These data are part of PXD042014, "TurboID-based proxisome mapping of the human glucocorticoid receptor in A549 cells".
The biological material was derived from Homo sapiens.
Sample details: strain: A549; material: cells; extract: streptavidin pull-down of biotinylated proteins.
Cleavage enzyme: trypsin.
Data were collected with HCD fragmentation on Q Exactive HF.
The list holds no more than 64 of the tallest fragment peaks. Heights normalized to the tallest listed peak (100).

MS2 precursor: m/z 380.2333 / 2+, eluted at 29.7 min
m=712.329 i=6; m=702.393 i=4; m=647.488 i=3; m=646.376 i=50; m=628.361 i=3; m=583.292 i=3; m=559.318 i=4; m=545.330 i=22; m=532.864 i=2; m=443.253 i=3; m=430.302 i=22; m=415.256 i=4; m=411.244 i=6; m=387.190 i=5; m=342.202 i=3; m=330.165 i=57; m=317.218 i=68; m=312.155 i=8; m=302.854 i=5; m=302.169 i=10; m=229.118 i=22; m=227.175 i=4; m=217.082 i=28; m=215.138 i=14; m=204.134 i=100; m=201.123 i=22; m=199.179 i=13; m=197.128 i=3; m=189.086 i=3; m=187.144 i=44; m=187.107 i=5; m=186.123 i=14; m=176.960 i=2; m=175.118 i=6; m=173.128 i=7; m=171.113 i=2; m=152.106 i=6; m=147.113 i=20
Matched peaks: 147.113 = y1 +K | 204.134 = y2 +G | 317.218 = y3 +I | 430.302 = y4 +I | 545.330 = y5 +D | 646.376 = y6 +T | 215.138 = b2 +IT | 330.165 = b3 +D | 443.253 = b4 +I | 186.123 = y2-18 | 187.107 = y2-17 | 628.361 = y6-18 | 197.128 = b2-18 | 312.155 = b3-18 | 187.144 = a2 | 302.169 = a3 | 415.256 = a4 | 171.113 = int. IG | 189.086 = int. TD-28 | 199.179 = int. II-28 | 201.123 = int. DI-28 | 217.082 = int. TD | 227.175 = int. II | 229.118 = int. DI | 342.202 = int. DII
Call: ITDIIGK - 99%
Chemical formula: C34H62N8O11
Calculated monoisotopic mass: 758.4538 Da
Mass error: -2.3 ppm
Backbone bonds with an ion: 6 of 6
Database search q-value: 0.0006